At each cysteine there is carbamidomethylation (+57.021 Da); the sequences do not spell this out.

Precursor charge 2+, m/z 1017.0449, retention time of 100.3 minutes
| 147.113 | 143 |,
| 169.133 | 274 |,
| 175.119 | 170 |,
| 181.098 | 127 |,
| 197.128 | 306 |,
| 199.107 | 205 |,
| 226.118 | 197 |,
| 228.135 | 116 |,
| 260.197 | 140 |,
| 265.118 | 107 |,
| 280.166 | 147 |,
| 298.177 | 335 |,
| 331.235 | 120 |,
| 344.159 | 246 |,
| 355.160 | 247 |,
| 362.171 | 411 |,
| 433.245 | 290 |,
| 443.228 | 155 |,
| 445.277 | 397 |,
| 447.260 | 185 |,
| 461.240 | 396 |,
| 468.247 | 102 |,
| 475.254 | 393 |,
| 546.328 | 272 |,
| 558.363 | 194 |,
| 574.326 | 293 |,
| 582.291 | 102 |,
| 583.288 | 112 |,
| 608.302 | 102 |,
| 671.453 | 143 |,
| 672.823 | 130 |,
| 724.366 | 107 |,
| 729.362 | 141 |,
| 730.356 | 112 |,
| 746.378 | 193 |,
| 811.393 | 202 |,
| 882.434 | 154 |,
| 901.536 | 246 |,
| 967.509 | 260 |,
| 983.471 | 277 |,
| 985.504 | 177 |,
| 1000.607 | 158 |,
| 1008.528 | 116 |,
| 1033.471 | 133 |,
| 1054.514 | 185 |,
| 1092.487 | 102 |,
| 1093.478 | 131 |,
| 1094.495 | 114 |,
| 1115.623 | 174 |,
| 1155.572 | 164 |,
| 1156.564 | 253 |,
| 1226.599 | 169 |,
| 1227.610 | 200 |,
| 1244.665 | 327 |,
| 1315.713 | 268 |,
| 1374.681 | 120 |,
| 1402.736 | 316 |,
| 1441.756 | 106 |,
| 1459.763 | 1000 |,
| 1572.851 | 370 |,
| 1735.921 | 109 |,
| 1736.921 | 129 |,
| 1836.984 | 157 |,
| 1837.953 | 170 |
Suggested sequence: VPTYLGSAEDVTELINALK
P(correct): 99%
Modifications: none | Molecular formula: C91H149N21O31 | Cleavages seen: 17 of 18 | Observed mass: 2032.075 Da
Marked peaks: 147.113 (y1) | 260.197 (y2) | 331.235 (y3) | 445.277 (y4) | 558.363 (y5) | 671.453 (y6) | 901.536 (y8) | 1000.607 (y9) | 1115.623 (y10) | 1244.665 (y11) | 1315.713 (y12) | 1402.736 (y13) | 1459.763 (y14) | 1572.851 (y15) | 1735.921 (y16) | 1836.984 (y17) | 967.509 (y18 2+) | 197.128 (b2) | 298.177 (b3) | 461.240 (b4) | 574.326 (b5) | 1033.471 (b10) | 1441.756 (y14-H2O) | 280.166 (b3-H2O) | 443.228 (b4-H2O) | 169.133 (a2) | 433.245 (a4) | 546.328 (a5) | 1008.528 (precursor-NH3 2+) | 181.098 (int PT-H2O) | 199.107 (int PT) | 228.135 (int IN) | 265.118 (int TY) | 344.159 (int PTY-H2O) | 362.171 (int PTY) | 475.254 (int PTYL) | 1736.921 (y16 iso1)

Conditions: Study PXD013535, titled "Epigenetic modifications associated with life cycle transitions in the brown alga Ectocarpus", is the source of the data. The material is from Ectocarpus siliculosus. Experimental condition: strain: Ec32; material: histones from isolated nuclei; extract: acid-extracted histones, SDS-PAGE gel band, protease digest. For digestion, trypsin was used. The spectra come from Q Exactive HF-X, and fragmentation was by HCD.